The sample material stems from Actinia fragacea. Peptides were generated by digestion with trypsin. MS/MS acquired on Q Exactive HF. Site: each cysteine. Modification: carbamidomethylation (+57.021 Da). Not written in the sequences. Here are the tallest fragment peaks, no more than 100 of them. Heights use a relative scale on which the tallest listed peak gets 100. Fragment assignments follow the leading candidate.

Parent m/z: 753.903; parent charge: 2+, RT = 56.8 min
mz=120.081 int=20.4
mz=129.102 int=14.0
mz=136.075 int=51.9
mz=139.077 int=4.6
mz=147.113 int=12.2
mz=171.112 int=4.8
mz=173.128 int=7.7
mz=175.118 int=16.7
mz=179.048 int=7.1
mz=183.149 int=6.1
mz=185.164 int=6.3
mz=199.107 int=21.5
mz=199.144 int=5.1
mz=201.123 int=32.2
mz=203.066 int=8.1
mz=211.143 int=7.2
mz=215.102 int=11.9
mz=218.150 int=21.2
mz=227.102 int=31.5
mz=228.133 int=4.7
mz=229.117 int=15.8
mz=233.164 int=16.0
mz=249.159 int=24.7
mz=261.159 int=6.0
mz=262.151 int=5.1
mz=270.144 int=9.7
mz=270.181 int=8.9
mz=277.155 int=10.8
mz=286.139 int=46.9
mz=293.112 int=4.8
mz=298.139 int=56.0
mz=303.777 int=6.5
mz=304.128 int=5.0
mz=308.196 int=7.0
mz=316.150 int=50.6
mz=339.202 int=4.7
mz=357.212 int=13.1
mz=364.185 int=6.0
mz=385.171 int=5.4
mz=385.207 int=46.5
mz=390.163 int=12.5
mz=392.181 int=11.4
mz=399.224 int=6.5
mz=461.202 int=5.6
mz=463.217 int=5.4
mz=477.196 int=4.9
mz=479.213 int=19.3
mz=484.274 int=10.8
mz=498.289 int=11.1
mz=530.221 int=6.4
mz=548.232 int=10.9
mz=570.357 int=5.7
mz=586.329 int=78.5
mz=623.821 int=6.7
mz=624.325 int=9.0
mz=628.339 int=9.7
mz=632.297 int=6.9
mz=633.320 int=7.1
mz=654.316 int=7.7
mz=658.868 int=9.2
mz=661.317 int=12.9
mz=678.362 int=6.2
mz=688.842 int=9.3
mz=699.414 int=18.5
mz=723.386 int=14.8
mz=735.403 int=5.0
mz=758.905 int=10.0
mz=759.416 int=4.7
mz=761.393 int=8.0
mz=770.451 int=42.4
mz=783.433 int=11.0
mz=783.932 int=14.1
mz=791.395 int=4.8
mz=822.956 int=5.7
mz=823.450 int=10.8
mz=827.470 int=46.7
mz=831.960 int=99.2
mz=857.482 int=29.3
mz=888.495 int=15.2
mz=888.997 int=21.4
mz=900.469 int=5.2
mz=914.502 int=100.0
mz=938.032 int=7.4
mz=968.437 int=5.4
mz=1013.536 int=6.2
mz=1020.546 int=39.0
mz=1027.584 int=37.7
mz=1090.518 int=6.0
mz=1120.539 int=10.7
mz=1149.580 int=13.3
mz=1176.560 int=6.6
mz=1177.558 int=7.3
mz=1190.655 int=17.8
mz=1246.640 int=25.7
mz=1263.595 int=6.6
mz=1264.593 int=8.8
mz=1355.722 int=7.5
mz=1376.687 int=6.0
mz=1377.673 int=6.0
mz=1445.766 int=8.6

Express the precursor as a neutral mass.
The neutral mass is 1505.791 Da, from (m/z − 1.00728) × 2.

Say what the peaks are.
y1	175.118
y2	262.151
y5	586.329
y6	699.414
y7	770.451
y8	857.482
y9	1020.546
y10	1149.580
y11	1246.640
y11^2	623.821
b2	261.159
y12-NH3	1376.687
y12-NH3^2	688.842
a2	233.164
int PEY	390.163
int PEYS	477.196
int PEYSA	548.232
int PEYSAI	661.317
imm(F)	120.081
imm(Y)	136.075
y11^2+i	624.325

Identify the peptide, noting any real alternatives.
LFPEYSAIPVQSR, near certain, 99%

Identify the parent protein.
Probable splicing factor, arginine/serine-rich 7 (LOC116302769, A0A6P8INQ6, Actinia tenebrosa), residues 42 to 54.